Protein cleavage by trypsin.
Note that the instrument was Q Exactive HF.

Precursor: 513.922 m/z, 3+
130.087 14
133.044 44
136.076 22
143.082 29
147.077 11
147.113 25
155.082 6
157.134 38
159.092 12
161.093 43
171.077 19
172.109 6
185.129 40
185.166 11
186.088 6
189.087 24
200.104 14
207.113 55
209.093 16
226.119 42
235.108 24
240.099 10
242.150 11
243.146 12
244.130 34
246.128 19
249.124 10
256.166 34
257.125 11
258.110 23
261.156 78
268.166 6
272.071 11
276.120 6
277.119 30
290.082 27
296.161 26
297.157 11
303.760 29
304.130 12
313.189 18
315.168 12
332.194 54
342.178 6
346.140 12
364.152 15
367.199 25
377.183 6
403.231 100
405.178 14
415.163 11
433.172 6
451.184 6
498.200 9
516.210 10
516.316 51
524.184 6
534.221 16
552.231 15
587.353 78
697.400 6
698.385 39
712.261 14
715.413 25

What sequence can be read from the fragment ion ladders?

A precursor at m/z 513.922 with charge 3+ means a neutral mass of 1538.744 Da.

y series, C-terminal residue first, counted from water plus a proton (19.018):
y1 147.113: +128.095 = K
y2 261.156: +114.043 = N
y3 332.194: +71.038 = A
y4 403.231: +71.037 = A
y5 516.316: +113.085 = L/I
y6 587.353: +71.037 = A
y7 715.413: +128.060 = Q
From the end of the y ladder to the whole peptide (MH+): 824.34 = an unread stretch

b series read N-terminus first; origin at a proton (1.007):
b2 189.087: +188.080 = a gap that fits G + M, or S + T (order open)
b3 276.120: +87.033 = S
b5 552.231: +276.111 = a gap that fits E + F (order open)
b6 712.261: +160.030 = C(+57.02)

Across the two ladders, b 712.261 to the complement of y 715.413: 113.08 = L/I

Combined: [188.080 Da]S[276.111 Da]C[Carbamidomethyl]LQALAANK. These steps give only the mass of each gap. Any L could be I.

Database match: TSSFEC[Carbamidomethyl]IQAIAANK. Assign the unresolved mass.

Gap 188.080 -> TS (188.080)
Gap 276.111 -> FE (276.111)
The whole peptide comes to 1538.740 Da, against 1538.744 measured.

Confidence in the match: 0.99
Fragment ions:
403.231,y(4)
587.353,y(6)
261.156,y(2)
207.113,int(SF-CO)
332.194,y(3)
516.316,y(5)
133.044,immonium C(cam)
161.093,a(2)
185.129,int(AI)
698.385,y(7)-NH3
157.134,int(AI-CO)
244.130,y(2)-NH3
256.166,int(AIA)
277.119,int(FE)
143.082,int(AA)
290.082,int(EC[Carbamidomethyl])
147.113,y(1)
715.413,y(7)
189.087,b(2)
235.108,int(SF)
258.110,b(3)-H2O
171.077,b(2)-H2O
313.189,int(IQA)
534.221,b(5)-H2O
552.231,b(5)
364.152,int(SFE)
130.087,y(1)-NH3
200.104,int(QA)
405.178,b(4)-H2O
712.261,b(6)
315.168,y(3)-NH3
346.140,int(SFE-H2O)
243.146,y(2)-H2O
272.071,int(EC[Carbamidomethyl]-H2O)
257.125,int(AAN)
242.150,int(IQ)
249.124,int(FE-CO)
451.184,int(SSFE)
172.109,int(QA-CO)
524.184,int(SFEC[Carbamidomethyl])
186.088,int(AN)
276.120,b(3)